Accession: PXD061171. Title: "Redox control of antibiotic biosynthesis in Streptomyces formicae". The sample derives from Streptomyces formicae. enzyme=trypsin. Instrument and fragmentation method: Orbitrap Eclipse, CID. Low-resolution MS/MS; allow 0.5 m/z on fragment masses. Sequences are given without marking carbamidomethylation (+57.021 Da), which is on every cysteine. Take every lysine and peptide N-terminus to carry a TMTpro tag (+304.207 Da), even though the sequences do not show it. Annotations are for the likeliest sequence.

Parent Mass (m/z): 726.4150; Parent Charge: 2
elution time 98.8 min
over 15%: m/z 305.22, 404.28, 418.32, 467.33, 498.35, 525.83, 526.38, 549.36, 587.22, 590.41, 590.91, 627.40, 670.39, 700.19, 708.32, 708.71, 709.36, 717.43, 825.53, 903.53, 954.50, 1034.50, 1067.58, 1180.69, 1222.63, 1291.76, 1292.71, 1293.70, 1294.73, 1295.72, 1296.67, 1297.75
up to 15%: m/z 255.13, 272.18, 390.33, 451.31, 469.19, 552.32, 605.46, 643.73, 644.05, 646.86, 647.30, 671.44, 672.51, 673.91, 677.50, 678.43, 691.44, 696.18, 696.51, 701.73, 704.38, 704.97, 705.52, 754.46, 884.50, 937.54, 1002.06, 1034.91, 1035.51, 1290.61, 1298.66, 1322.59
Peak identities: 272.18 -> y2; 498.35 -> y4; 627.40 -> y5; 903.53 -> y7; 1034.50 -> y8; 418.32 -> b1; 549.36 -> b2; 696.51 -> b3; 825.53 -> b4; 954.50 -> b5; 1067.58 -> b6; 1180.69 -> b7; 255.13 -> y2-NH3; 390.33 -> a1; 717.43 -> precursor-H2O^2+
Best match: IMFEELLPR (confidence 0.99)
PTMs: only the fixed ones
Elemental formula: C61[13C]7H111N13[15N]2O17S
Calculated mass: 1450.8179 Da
Mass error: -1.7 ppm
Intensity explained: 31%
Cleavages seen: 7 of 8
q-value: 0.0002
Taxon: Streptomyces formicae
Residues the ladder does not order: P8-R9